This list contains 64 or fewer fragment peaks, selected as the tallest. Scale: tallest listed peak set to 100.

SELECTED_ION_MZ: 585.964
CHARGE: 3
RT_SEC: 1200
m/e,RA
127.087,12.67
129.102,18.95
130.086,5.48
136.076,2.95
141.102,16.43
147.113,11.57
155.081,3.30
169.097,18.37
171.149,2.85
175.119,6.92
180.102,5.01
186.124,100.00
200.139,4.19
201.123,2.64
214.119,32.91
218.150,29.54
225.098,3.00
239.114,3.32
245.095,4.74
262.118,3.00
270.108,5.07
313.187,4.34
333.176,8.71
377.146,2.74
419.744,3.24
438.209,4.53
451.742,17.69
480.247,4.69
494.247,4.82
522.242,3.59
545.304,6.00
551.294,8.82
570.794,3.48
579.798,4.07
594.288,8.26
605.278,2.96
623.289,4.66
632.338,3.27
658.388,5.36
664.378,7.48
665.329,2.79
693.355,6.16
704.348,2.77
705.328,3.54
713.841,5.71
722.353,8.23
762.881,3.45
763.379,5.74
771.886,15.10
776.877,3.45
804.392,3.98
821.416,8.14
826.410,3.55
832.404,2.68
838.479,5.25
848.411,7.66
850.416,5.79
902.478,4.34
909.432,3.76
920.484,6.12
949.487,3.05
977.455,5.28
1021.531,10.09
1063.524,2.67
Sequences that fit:
  NVVNNGHTVQVNFDAK (confidence 0.99)
PTMs: none; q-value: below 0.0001; Observed mass: 1754.870 Da; Residues the ladder does not order: N1-V2, N5-G6
Peaks accounted for: 147.113: y1, 218.150: y2, 333.176: y3, 480.247: y4, 594.288: y5, 693.355: y6, 821.416: y7, 920.484: y8, 1021.531: y9, 579.798: y10²⁺, 665.329: y12²⁺, 722.353: y13²⁺, 771.886: y14²⁺, 214.119: b2, 313.187: b3, 1063.524: b10, 129.102: y1-H2O, 130.086: y1-NH3, 200.139: y2-H2O, 201.123: y2-NH3, 804.392: y7-NH3, 902.478: y8-H2O, 451.742: y8-H2O²⁺, 570.794: y10-H2O²⁺, 713.841: y13-NH3²⁺, 762.881: y14-H2O²⁺, 763.379: y14-NH3²⁺, 186.124: a2, 239.114: internal HT, 262.118: internal NF, 377.146: internal NFD

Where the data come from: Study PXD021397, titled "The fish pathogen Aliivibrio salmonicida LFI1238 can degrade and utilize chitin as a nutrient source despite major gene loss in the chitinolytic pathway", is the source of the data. Species of origin: Aliivibrio salmonicida LFI1238. The sample was digested using trypsin. Instrument: Q Exactive; fragmentation: HCD.